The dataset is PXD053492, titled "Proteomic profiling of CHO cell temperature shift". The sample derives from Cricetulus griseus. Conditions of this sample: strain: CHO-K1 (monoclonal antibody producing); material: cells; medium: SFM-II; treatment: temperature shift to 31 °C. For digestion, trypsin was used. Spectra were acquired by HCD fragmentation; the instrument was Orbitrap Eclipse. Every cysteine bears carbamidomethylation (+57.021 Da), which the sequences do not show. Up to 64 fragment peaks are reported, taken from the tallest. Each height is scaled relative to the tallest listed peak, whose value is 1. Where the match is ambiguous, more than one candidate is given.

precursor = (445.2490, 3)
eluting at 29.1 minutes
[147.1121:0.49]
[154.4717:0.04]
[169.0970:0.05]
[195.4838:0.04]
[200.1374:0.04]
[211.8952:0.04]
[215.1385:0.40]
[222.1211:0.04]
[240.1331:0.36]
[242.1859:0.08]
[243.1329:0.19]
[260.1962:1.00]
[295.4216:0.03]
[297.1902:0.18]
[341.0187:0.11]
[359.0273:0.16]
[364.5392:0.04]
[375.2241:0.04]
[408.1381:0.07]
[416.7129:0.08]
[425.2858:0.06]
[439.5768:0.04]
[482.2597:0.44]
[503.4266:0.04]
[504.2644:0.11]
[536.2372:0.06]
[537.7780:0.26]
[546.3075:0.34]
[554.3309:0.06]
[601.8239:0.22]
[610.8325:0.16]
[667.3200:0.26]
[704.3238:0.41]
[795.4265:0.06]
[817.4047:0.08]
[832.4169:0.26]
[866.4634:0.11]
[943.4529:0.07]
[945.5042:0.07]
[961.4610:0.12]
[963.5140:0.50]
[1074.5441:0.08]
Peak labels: [(147.1121, "y1"), (260.1962, "y2"), (375.2241, "y3"), (504.2644, "y4"), (667.3200, "y5"), (795.4265, "y6"), (866.4634, "y7"), (963.5140, "y8"), (482.2597, "y8 2+"), (546.3075, "y9 2+"), (364.5392, "y9 3+"), (610.8325, "y10 2+"), (243.1329, "b2"), (1074.5441, "b9"), (537.7780, "b9 2+"), (242.1859, "y2-H2O"), (945.5042, "y8-H2O"), (601.8239, "y10-H2O 2+"), (215.1385, "a2"), (439.5768, "precursor-NH3 3+"), (169.0970, "internal-PA"), (200.1374, "internal-AK"), (297.1902, "internal-KPA"), (408.1381, "internal-YED"), (425.2858, "internal-KPAK"), (536.2372, "internal-KYED"), (704.3238, "internal-PAKYED")]
Call: LEKPAKYEDIK - high, 99%
Mods: none | Formula: C61H100N14O19 | Calculated mass: 1332.7289 Da | Bonds covered: 10 of 10 | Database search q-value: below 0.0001